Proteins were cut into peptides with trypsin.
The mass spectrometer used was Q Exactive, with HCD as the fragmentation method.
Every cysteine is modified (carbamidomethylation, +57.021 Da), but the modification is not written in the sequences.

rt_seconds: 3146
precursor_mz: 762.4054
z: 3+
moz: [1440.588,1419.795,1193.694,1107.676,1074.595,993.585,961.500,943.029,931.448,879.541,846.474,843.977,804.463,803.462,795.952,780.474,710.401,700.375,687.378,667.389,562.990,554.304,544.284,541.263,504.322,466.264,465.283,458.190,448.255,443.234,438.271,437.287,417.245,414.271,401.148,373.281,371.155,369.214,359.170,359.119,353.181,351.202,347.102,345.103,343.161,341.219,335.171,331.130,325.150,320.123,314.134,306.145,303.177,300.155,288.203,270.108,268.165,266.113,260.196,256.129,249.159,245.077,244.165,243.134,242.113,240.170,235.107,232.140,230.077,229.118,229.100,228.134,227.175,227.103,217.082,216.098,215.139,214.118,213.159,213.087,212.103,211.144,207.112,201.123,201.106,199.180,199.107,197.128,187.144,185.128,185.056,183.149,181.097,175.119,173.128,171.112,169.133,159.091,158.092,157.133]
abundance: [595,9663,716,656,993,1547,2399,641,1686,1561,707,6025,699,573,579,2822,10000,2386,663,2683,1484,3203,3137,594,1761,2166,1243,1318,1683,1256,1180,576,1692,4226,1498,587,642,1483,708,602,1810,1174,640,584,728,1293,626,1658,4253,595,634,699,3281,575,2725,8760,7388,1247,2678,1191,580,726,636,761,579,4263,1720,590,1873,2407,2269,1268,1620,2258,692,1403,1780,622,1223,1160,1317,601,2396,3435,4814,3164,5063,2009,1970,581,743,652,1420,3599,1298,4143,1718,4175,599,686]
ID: GDPMPTPGIPESLNVLLHELR (99%)
Elemental formula: C101H165N27O31S
Theoretical neutral mass: 2284.1886 Da
Precursor error: +2.5 ppm
Intensity explained: 38%
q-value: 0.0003
Measured neutral mass: 2284.194 Da
Order not shown by the fragments: G1-P3, P5-T6, P7-I9, P10-E11, S12-L13
Fragment annotation: 158.092 [y1-NH3] | 175.119 [y1] | 242.113 [a3] | 256.129 [internal-TPG] | 268.165 [internal-PGI] | 270.108 [b3] | 288.203 [y2] | 314.134 [internal-PES] | 353.181 [internal-PTPG] | 369.214 [internal-TPGI] | 401.148 [b4] | 417.245 [y3] | 466.264 [internal-PTPGI] | 541.263 [internal-PESLN] | 554.304 [y4] | 667.389 [y5] | 710.401 [y12++] | 780.474 [y6] | 843.977 [y15++] | 879.541 [y7] | 943.029 [y17++] | 993.585 [y8] | 1193.694 [y10] | 1419.795 [y12]